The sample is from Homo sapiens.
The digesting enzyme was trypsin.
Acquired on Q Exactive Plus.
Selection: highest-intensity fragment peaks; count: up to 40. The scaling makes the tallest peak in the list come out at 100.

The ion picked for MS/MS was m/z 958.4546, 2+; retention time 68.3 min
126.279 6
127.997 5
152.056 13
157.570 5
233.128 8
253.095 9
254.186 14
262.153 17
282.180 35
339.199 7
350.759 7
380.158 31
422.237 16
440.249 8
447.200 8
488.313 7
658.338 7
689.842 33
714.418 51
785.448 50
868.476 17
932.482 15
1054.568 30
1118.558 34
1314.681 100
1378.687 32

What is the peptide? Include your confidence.
S[Phospho]LVGTPYWM[Oxidation]APELISR, probability 95%

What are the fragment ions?
a_2	253.095
y_2	262.153
b_3-H3PO4	282.180
b_4-H3PO4	339.199
b_3	380.158
b_5-H3PO4	440.249
int(PYW)	447.200
y_4	488.313
y_11(2+)	689.842
y_6	714.418
y_7	785.448
y_8	932.482
y_9-CH4SO	1054.568
y_9	1118.558
y_11-CH4SO	1314.681
y_11	1378.687

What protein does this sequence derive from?
Serine/threonine-protein kinase PAK 4 (PAK4, O96013), residues 474 to 489.

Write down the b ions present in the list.
b3.

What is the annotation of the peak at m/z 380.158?
The peak at m/z 380.158 is b_3: the first 3 residues (SLV), charge 1+.

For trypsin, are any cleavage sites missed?
None were missed.